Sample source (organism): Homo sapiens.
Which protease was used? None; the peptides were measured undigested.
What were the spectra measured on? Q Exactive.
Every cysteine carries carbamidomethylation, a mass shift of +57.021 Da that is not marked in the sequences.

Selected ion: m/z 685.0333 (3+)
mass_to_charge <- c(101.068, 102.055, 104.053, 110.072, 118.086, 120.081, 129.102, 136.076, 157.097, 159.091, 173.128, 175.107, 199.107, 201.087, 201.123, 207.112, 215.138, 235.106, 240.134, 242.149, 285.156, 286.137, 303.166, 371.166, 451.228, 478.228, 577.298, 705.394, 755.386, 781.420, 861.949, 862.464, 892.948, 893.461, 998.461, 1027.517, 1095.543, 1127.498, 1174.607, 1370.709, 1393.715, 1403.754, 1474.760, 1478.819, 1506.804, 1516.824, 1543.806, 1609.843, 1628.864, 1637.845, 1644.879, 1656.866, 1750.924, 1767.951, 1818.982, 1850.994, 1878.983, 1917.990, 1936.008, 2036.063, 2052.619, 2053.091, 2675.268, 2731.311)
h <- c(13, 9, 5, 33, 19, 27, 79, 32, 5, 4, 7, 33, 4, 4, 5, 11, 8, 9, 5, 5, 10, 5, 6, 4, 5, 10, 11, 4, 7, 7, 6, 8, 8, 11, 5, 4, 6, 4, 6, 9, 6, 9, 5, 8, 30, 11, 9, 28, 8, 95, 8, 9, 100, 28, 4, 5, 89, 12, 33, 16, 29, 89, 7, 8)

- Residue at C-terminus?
  Valine, V.

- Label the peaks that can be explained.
  118.086 y1
175.107 y2
303.166 y3
1818.982 y17
235.106 b2
478.228 b4
577.298 b5
705.394 b6
1095.543 b10
1393.715 b13
1506.804 b14
1637.845 b15
1750.924 b16
1878.983 b17
1936.008 b18
157.097 y2-H2O
285.156 y3-H2O
286.137 y3-NH3
1917.990 b18-H2O
207.112 a2
1478.819 a14
1609.843 a15
1850.994 a17
2053.091 p
242.149 int(LQ)
104.053 M immonium
120.081 F immonium
136.076 Y immonium

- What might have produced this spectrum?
  YAKDVKFGADARALMLQGV
Estimated confidence: confident

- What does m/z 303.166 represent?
  What appears at m/z 303.166 is y3, namely the last 3 residues (QGV), charge 1+.